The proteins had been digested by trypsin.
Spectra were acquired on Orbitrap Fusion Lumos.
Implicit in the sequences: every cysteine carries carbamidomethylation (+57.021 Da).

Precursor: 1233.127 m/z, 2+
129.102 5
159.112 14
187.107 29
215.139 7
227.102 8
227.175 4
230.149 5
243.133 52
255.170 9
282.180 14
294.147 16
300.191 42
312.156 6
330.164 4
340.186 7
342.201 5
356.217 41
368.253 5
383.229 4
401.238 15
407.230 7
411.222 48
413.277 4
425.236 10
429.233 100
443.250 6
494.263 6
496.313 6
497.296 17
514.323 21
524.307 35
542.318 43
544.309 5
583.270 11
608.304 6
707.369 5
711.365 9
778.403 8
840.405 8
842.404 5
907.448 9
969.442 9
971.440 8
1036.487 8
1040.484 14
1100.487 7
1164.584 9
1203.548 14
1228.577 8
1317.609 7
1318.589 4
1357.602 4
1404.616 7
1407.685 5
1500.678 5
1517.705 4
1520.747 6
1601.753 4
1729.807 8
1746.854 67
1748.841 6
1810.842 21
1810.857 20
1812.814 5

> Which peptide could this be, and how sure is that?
{"SVLELIPELNEKEEAYNSLM[Oxidation]K": "confident, 99%"}

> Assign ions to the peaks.
- 129.102: y1-H2O
- 159.112: a2
- 187.107: b2
- 215.139: LE-CO internal
- 227.102: PE internal
- 227.175: LI internal
- 230.149: y2-CH4SO
- 243.133: LE internal
- 282.180: b3-H2O
- 294.147: y2
- 300.191: b3
- 340.186: IPE internal
- 342.201: VLE internal
- 356.217: LEL internal
- 401.238: a4
- 407.230: y3
- 411.222: b4-H2O
- 429.233: b4
- 494.263: y4
- 514.323: a5
- 524.307: b5-H2O
- 542.318: b5
- 544.309: y5-CH4SO
- 583.270: PELNE internal
- 608.304: y5
- 707.369: y6-CH4SO
- 711.365: PELNEK internal
- 778.403: y7-CH4SO
- 842.404: y7
- 907.448: y8-CH4SO
- 971.440: y8
- 1036.487: y9-CH4SO
- 1100.487: y9
- 1164.584: y10-CH4SO
- 1228.577: y10
- 1520.747: y13-CH4SO
- 1746.854: y15-CH4SO
- 1810.857: y15

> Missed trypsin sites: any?
Missed cleavages: 1; C-terminal to K12.

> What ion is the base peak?
m/z 429.233, ion b4, the first 4 residues (SVLE), charge 1+.

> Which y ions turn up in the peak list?
y2, y3, y4, y5, y7, y8, y9, y10 and y15.

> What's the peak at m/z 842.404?
The peak at m/z 842.404 belongs to y7, i.e. the last 7 residues (AYNSLMK), charge 1+.